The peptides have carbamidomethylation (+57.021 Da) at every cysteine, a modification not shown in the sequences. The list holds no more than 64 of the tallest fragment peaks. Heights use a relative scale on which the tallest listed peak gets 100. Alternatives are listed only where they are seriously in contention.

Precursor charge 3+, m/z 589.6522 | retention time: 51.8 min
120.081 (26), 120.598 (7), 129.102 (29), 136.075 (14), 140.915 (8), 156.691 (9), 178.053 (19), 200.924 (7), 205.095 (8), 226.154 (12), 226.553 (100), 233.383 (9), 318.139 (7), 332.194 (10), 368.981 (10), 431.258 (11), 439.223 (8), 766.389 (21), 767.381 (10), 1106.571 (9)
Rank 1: KPKPFFGAQGFMVNAK (fairly high)
Mods: none
Explained intensity: 35%
Cleavages seen: 4 of 15
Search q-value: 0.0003
Organism: Fervidobacterium changbaicum
What each peak is: y3 = 332.194, y4 = 431.258, y7 = 766.389, b2 = 226.154, y1-H2O = 129.102, y8-NH3²⁺ = 439.223, immonium F = 120.081

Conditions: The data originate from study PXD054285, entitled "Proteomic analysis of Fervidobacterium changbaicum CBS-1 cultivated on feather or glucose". The origin of the sample is Fervidobacterium changbaicum. Recorded for this sample: strain: CBS-1; genome: CP026721. The enzyme used for digestion was trypsin. Instrument | Orbitrap Exploris 480.